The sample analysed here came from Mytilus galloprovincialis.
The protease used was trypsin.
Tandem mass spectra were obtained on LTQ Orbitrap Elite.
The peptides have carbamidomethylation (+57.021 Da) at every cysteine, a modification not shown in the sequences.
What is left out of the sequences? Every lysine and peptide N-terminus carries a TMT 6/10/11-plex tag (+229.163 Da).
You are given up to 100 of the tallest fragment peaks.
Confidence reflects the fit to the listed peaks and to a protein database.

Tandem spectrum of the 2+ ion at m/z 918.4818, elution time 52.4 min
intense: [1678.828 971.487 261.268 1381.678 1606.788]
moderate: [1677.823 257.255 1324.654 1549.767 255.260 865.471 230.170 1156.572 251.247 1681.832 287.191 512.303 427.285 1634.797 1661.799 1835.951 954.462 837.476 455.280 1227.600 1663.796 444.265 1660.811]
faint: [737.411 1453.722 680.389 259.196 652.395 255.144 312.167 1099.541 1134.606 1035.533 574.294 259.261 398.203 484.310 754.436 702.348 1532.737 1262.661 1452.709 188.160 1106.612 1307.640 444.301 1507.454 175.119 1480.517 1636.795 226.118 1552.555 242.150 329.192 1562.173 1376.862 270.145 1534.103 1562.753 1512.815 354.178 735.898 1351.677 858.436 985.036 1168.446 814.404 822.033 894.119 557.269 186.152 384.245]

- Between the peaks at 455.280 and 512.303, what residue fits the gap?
  Peak-to-peak difference 57.023; matches glycine (G), residue mass 57.021.

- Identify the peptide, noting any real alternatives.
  {"GPAGPAGQP[Oxidation]GVQGTSGPR": 0.90}

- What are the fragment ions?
  971.487 is y10, 1381.678 is y15, 1324.654 is y14, 1549.767 is y17, 865.471 is b8, 230.170 is whole tag, 1156.572 is y12, 287.191 is b1, 512.303 is b4, 427.285 is a3, 1835.951 is parent, 954.462 is y10-17, 837.476 is a8, 455.280 is b3, 1227.600 is y13, 737.411 is b7, 680.389 is b6, 259.196 is a1, 652.395 is a6, 255.144 is y2-17, 312.167 is y3-17, 1099.541 is y11, 1134.606 is b11, 1035.533 is b10, 574.294 is y6, 398.203 is internal QP[Oxidation]GV, 484.310 is a4, 702.348 is y7, 1532.737 is y17-17, 1262.661 is b12, 1452.709 is y16, 1106.612 is a11, 1307.640 is y14-17, 175.119 is y1, 226.118 is internal PAG, 329.192 is y3, 270.145 is internal P[Oxidation]GV, 354.178 is internal PAGQ, 858.436 is y9, 557.269 is y6-17, 384.245 is b2

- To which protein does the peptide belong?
  Collagen, type V/XI/XXIV/XXVII, alpha (MGAL_10B040765, A0A8B6G747), residues 1138 to 1155.

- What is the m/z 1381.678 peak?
  The ion y15 accounts for m/z 1381.678: the last 15 residues (GPAGQPGVQGTSGPR), charge 1+.